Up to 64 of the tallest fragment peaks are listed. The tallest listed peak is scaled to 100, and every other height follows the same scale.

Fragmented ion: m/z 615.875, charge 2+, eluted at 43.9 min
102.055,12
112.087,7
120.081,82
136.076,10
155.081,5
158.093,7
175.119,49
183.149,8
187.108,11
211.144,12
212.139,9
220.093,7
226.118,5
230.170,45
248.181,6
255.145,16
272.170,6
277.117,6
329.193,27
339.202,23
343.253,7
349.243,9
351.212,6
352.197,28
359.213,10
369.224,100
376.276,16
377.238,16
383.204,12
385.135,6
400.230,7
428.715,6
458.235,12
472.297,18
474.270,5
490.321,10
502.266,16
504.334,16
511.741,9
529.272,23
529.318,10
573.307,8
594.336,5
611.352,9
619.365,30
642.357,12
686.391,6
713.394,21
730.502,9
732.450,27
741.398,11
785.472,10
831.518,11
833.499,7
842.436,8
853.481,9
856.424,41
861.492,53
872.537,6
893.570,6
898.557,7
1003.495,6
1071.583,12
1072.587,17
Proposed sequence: [TMT6plex]-ELFIVPGAR
Estimated confidence: almost certain, 99%
Molecular formula: C55[13C]4H96N13[15N]O14 | Calculated mass: 1229.7335 Da | Bond coverage: 6 of 8 | Protein match: Alpha/beta hydrolase (DQK91_20370, A0A6P1ZCA5) | Protein positions: 285-293 | Protein's organism: Oceanidesulfovibrio marinus | Order taken from the database: P6-A8
Peak annotations: 175.119 y(1); 400.230 y(4); 872.537 y(8); 359.213 b(1); 472.297 b(2); 619.365 b(3); 732.450 b(4); 831.518 b(5); 158.093 y(1)-NH3; 383.204 y(4)-NH3; 226.118 internal-PGA; 102.055 immonium E; 112.087 immonium R-NH3; 120.081 immonium F; 230.170 whole tag
Probable second peptide in the scan: [TMT6plex]-LEGPDDFEALAEGPR [z=3] - 272.170 y(2); 329.193 y(3); 458.235 y(4); 529.272 y(5); 529.318 b(3); 642.357 y(6); 713.394 y(7); 741.398 b(5); 842.436 y(8); 856.424 b(6); 1003.495 b(7)

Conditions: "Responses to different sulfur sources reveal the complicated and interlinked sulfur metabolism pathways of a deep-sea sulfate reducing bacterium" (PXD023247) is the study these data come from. The sample was taken from Oceanidesulfovibrio marinus. Sample details: run type: fraction series; strain: CS1; material: cells. The protein sample was treated with trypsin for digestion. Acquired on Q Exactive Plus with HCD.